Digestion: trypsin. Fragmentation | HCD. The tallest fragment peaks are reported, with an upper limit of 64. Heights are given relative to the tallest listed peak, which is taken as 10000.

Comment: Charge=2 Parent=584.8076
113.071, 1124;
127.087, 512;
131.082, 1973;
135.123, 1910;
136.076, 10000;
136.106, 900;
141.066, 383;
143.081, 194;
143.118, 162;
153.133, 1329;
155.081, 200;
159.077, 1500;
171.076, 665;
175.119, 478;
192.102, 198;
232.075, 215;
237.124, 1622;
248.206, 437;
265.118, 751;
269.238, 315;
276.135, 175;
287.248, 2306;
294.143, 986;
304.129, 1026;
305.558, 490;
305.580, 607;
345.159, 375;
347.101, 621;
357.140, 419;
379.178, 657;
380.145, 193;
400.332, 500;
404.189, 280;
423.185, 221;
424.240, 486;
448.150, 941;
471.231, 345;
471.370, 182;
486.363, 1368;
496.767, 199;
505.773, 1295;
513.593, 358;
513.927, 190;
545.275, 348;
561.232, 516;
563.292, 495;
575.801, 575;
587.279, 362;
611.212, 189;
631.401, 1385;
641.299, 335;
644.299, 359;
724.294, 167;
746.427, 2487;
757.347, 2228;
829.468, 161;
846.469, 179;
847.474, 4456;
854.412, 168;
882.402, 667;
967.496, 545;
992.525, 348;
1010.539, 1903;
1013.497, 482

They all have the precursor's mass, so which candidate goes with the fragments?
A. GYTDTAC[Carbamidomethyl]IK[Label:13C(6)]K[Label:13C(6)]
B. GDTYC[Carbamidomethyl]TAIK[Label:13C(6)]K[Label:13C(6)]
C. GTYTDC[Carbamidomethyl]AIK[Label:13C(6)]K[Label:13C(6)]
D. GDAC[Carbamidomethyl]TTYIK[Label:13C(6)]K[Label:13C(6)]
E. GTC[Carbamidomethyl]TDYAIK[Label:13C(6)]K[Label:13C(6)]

Which one? C, GTYTDC[Carbamidomethyl]AIK[Label:13C(6)]K[Label:13C(6)]. Matches among the b and y ions: 6 for A, 4 for B, 12 for C, 3 for D and 7 for E.

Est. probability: 99%
Peak assignments:
| m/z | ion |
|---|---|
| 131.082 | a2 |
| 135.123 | y1-H2O |
| 136.076 | immonium Y |
| 136.106 | y1-NH3 |
| 141.066 | b2-H2O |
| 153.133 | y1 |
| 159.077 | b2 |
| 232.075 | C[Carbamidomethyl]A internal |
| 237.124 | TY-CO internal |
| 248.206 | IK[Label:13C(6)] internal |
| 265.118 | TY internal |
| 269.238 | y2-H2O |
| 287.248 | y2 |
| 294.143 | a3 |
| 304.129 | b3-H2O |
| 345.159 | C[Carbamidomethyl]AI internal |
| 347.101 | DC[Carbamidomethyl]A internal |
| 380.145 | YTD internal |
| 400.332 | y3 |
| 423.185 | b4 |
| 424.240 | y7++ |
| 448.150 | TDC[Carbamidomethyl]A internal |
| 471.370 | y4 |
| 496.767 | y8-H2O++ |
| 505.773 | y8++ |
| 575.801 | precursor-H2O++ |
| 631.401 | y5 |
| 746.427 | y6 |
| 829.468 | y7-H2O |
| 847.474 | y7 |
| 992.525 | y8-H2O |
| 1010.539 | y8 |